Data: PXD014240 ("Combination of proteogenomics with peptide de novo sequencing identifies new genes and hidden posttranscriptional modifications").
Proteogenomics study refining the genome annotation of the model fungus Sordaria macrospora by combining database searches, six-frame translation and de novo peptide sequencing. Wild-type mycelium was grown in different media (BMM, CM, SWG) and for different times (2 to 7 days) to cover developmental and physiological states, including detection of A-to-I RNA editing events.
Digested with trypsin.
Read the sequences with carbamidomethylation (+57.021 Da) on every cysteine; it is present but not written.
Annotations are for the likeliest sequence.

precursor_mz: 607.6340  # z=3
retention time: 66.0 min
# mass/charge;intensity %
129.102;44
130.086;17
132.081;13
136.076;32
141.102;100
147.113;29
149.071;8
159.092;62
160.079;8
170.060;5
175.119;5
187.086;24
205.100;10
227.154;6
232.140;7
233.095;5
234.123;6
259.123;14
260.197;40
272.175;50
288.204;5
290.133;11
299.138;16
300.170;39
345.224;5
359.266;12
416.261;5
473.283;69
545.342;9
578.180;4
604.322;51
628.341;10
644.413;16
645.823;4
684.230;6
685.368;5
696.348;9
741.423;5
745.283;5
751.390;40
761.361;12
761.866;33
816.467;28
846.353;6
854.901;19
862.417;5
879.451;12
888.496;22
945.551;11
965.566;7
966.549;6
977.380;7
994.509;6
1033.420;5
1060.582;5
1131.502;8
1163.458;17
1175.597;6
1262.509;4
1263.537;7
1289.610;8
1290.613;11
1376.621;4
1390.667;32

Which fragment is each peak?
129.10 [y1-H2O], 130.09 [y1-NH3], 147.11 [y1], 159.09 [imm W], 260.20 [y2], 272.18 [a2], 300.17 [b2], 359.27 [y3], 545.34 [y4], 644.41 [y5], 741.42 [y6-H2O], 761.36 [y13²⁺], 816.47 [y7], 1390.67 [y12]

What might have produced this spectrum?
IWMTDDDKGDVWVLK
Confidence in the match: near certain, 98%

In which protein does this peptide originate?
Pyrroloquinoline quinone-dependent pyranose dehydrogenase beta-propeller domain-containing protein (SMACR_00649, A0A8S8ZSQ1), residues 462 to 476.